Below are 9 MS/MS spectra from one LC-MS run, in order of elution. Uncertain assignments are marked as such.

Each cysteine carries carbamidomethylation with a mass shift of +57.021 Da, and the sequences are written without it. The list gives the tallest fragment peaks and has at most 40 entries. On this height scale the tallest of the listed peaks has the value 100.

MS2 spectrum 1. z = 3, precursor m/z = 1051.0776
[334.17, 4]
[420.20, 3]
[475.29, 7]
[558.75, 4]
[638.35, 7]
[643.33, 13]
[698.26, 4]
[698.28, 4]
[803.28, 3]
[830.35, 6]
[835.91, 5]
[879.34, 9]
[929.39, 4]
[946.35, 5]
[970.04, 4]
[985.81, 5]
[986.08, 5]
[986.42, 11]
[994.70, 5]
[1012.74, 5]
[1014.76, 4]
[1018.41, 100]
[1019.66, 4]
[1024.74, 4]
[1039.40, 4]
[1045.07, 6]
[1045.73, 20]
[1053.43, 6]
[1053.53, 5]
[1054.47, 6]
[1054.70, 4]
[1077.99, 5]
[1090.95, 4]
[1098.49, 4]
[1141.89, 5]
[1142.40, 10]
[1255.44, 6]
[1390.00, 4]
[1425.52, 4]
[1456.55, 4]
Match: GLMAGGRPEGQYS(+79.97)EDEDT(+79.97)DTDEYKEAK
ID confidence: uncertain
Next best: GLMAGGRPEGQY(+79.97)SEDEDT(+79.97)DTDEYKEAK [outside chance]; GLMAGGRPEGQY(+79.97)S(+79.97)EDEDTDTDEYKEAK [outside chance]; GLMAGGRPEGQYS(+79.97)EDEDTDT(+79.97)DEYKEAK [outside chance]
These differ only in where the modification sits.
Protein's organism: Homo sapiens
Matched peaks (best match): y4 475.29; y5 +Y 638.35; y9 1098.49; y18 2+ 1141.89; y23 2+ 1390.00; y24 2+ +A 1425.52; b7 643.33; b16 2+ 879.34; b16-H3PO4 2+ 830.35; p-H3PO4 3+ 1018.41; p-H2O 3+ 1045.07; y18 2+ M+1 1142.40

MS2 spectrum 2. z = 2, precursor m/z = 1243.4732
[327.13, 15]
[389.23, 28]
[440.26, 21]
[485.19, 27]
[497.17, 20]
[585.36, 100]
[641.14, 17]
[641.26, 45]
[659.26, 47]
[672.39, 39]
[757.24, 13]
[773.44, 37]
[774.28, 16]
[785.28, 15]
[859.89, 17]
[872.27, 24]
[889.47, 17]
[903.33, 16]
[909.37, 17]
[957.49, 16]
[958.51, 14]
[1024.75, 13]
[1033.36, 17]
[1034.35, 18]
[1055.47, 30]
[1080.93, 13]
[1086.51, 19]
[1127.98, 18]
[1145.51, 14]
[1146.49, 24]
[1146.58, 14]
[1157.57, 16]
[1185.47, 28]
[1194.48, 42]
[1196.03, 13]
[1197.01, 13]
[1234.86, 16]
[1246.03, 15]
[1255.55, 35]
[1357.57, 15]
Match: SSSNDS(+79.97)VDEETAES(+79.97)DTSPVLEK
ID confidence: outside chance
Next best: S(+79.97)SSNDSVDEETAES(+79.97)DTSPVLEK [outside chance]; SS(+79.97)SNDSVDEETAES(+79.97)DTSPVLEK [outside chance]; SSS(+79.97)NDSVDEETAES(+79.97)DTSPVLEK [outside chance]
These differ only in where the modification sits.
Protein's organism: Homo sapiens
Matched peaks (best match): y3 +LEK 389.23; y5 +PV 585.36; y6 +S 672.39; y7 +T 773.44; y9 +S(+79.97)D 1055.47; y11 +AE 1255.55; b7 757.24; b8 +D 872.27; y9-H3PO4 957.49; y10-H3PO4 1086.51; y11-H3PO4 1157.57; b6-NH3 641.14; b7-H3PO4 659.26; b8-H3PO4 774.28; b9-H3PO4 903.33; p-H3PO4 2+ 1194.48

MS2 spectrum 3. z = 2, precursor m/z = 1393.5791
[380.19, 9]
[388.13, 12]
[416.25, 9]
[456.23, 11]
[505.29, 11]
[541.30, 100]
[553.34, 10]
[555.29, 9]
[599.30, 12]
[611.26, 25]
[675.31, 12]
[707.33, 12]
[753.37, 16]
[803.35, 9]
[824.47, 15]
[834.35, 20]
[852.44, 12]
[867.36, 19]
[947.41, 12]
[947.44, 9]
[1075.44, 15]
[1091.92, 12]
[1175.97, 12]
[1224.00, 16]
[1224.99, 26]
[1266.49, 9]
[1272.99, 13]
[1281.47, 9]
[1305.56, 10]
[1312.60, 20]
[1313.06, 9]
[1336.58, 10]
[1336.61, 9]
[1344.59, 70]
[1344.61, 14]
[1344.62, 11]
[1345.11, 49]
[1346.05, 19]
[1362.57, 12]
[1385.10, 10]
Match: KLPSDPDVLEGEVT(+79.97)DEDEEAEM(+15.99)SR
ID confidence: uncertain
Next best: none
Matched peaks: y7 867.36; y22 2+ 1272.99; b5 541.30; b7 +PD 753.37; b8 +V 852.44; y7-CH4SO 803.35; y22-H3PO4 2+ 1224.00; p-H3PO4 2+ 1344.59; internal-PSDPDV 611.26

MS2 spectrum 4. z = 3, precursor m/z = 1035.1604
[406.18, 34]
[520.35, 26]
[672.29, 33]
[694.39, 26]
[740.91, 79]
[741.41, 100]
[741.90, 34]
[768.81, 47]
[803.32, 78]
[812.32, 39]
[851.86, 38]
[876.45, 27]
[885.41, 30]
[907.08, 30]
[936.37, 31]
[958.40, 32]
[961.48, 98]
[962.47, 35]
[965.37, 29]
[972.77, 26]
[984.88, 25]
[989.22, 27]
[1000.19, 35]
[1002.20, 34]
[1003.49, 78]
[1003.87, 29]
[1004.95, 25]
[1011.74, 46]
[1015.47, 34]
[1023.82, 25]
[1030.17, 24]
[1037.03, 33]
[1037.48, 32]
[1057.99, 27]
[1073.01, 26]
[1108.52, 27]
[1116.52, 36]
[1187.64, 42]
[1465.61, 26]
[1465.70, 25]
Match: S(+79.97)SQASQNRHSMEISPPVLISSSNPTAAAR
ID confidence: outside chance
Next best: SSQASQNRHSMEIS(+79.97)PPVLISSSNPTAAAR [outside chance]; SS(+79.97)QASQNRHSMEISPPVLISSSNPTAAAR [outside chance]; SSQAS(+79.97)QNRHSMEISPPVLISSSNPTAAAR [outside chance]
These differ only in where the modification sits.
Matched peaks (best match): y10 961.48; y12 +LI 1187.64; y15 2+ +PPV 740.91; b13 2+ 768.81; b14 2+ +S 812.32; b18 2+ 1015.47; b14-H2O 2+ 803.32; b15-H2O 2+ 851.86; internal-PPVLI 520.35; y15 2+ M+1 741.41

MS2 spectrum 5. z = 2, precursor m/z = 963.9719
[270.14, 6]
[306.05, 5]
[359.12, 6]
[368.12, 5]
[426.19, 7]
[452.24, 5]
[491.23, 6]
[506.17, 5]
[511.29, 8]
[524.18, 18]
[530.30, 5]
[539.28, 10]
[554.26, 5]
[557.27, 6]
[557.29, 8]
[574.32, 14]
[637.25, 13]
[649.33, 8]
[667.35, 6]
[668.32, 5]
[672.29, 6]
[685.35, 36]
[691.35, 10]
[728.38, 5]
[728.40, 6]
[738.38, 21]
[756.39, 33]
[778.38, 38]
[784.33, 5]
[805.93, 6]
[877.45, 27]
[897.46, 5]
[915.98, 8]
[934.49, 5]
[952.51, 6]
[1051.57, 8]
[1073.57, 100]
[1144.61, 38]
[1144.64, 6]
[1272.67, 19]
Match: S(+79.97)LSSSLQAPVVSTVGMQR
ID confidence: uncertain
Next best: SLS(+79.97)SSLQAPVVSTVGMQR [outside chance]
These differ only in where the modification sits.
Matched peaks (best match): y4 491.23; y6 +TV 691.35; y7 +S 778.38; y8 +V 877.45; y10 +PV 1073.57; y11 +A 1144.61; y12 +Q 1272.67; b3 +S(+79.97)LS 368.12; y14-NH3 2+ 728.38; b3-H3PO4 270.14; b5-H2O 524.18; b6-H3PO4 557.29; b6-H2O 637.25; b7-H3PO4 685.35; b8-H3PO4 756.39; b10-H3PO4 952.51; b11-H3PO4 1051.57

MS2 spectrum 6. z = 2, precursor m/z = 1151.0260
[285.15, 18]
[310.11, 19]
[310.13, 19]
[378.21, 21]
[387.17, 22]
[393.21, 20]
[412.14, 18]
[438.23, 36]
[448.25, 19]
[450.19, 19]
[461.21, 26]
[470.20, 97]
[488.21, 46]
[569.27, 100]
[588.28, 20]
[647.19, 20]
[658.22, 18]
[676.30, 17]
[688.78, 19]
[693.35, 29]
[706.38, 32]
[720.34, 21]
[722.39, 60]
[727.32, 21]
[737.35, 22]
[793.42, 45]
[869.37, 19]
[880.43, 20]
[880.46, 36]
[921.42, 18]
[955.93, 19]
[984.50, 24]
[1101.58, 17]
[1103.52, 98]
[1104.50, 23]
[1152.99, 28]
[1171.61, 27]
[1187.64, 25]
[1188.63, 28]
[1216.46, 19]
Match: (-17.03)-QQFTVSSGES(+79.97)PPLSAGNIYQK
ID confidence: favoured
Next best: (-17.03)-QQFTVS(+79.97)SGESPPLSAGNIYQK [outside chance]; (-17.03)-QQFTVSS(+79.97)GESPPLSAGNIYQK [outside chance]
These differ only in where the modification sits.
Protein's organism: Homo sapiens
Matched peaks (best match): y3 +YQK 438.23; y6 +GNI 722.39; y7 +A 793.42; y8 +S 880.46; y11 +PPL 1187.64; b3 +(-17.03)-QQF 387.17; b4 +T 488.21; y13-H3PO4 2+ 693.35; b4-H2O 470.20; b5-H2O 569.27

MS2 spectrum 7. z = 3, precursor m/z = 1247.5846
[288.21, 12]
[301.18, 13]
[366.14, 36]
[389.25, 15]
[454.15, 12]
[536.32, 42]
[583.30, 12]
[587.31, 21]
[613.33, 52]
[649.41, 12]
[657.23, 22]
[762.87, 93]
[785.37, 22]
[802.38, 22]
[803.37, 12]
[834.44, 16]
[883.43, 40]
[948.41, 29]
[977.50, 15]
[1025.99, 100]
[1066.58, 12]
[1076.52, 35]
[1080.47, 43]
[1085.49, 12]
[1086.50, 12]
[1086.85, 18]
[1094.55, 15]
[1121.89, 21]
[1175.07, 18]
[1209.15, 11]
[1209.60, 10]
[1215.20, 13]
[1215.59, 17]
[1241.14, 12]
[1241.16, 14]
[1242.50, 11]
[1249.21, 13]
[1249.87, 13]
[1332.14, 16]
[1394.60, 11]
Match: AMVADNSLYDPESPVTPSTPGSPPVSPGPLS(+79.97)PGGTPGK
ID confidence: outside chance
Next best: AMVADNSLYDPESPVTPSTPGSPPVS(+79.97)PGPLSPGGTPGK [outside chance]
These differ only in where the modification sits.
Matched peaks (best match): y3 +PGK 301.18; y7 613.33; y16 2+ 762.87; y19 2+ +PGS 883.43; y22 2+ +PST 1025.99; y23 2+ +T 1076.52; b8 802.38; b10 +YD 1080.47; y19-H3PO4 2+ 834.44; y26-NH3 2+ 1209.60; b9-NH3 948.41

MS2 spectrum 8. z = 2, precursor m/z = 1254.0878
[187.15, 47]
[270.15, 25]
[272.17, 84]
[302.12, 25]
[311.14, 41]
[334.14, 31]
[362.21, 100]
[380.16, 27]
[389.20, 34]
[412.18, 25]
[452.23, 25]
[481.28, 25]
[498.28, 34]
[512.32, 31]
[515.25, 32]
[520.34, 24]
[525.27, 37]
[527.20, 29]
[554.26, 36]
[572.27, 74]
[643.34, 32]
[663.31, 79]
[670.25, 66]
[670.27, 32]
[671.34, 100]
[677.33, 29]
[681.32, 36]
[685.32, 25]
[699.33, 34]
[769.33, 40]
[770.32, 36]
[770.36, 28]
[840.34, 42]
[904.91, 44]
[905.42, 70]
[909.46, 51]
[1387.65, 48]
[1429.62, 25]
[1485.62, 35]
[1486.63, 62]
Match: TLFYSSPLLGPSSTSEAVGSSS(+79.97)PR
ID confidence: favoured
Next best: none
Matched peaks: y2 +PR 272.17; y6 670.25; y7 +V 769.33; y8 +A 840.34; y15 1485.62; y18 2+ +PLL 904.91; b3 +TLF 362.21; b4 +Y 525.27; b6 +SS 699.33; b8 +PL 909.46; y6-H3PO4 572.27; y7-H3PO4 671.34; y15-H3PO4 1387.65; b6-H2O 681.32; a2 187.15; y18 2+ M+1 905.42; y15 M+1 1486.63

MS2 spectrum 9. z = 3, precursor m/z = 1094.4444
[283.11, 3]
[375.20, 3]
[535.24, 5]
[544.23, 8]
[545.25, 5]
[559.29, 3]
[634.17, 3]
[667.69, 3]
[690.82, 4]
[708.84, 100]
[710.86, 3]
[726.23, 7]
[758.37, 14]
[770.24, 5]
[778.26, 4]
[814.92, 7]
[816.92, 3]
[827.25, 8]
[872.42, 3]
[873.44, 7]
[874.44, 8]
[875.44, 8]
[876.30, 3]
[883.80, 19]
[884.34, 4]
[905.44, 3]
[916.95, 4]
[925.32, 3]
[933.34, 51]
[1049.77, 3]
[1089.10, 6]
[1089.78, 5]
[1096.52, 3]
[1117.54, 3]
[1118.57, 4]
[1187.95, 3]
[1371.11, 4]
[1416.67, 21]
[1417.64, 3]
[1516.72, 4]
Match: TCNS(+79.97)PQNSTDS(+79.97)VSDIVPDSPFPGALGSDTR
ID confidence: outside chance
Next best: T(+79.97)CNS(+79.97)PQNSTDSVSDIVPDSPFPGALGSDTR [outside chance]; TCNS(+79.97)PQNS(+79.97)TDSVSDIVPDSPFPGALGSDTR [outside chance]; TCNS(+79.97)PQNSTDSVS(+79.97)DIVPDSPFPGALGSDTR [outside chance]
These differ only in where the modification sits.
Matched peaks (best match): y5 535.24; y9 873.44; y11 +PF 1117.54; y11 2+ 559.29; y14 +PDS 1416.67; y14 2+ 708.84; y15 2+ +V 758.37; y16 2+ +I 814.92; y17 2+ +D 872.42; internal-PDSPF 544.23; y9 M+1 874.44; y9 M+2 875.44

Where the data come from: The material is from Homo sapiens. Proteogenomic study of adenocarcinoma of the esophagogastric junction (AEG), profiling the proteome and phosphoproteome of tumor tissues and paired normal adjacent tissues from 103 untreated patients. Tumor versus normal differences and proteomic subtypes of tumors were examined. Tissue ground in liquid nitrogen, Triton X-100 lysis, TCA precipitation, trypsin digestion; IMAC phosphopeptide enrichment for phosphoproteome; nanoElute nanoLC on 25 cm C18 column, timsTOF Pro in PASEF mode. The proteins were cleaved with trypsin.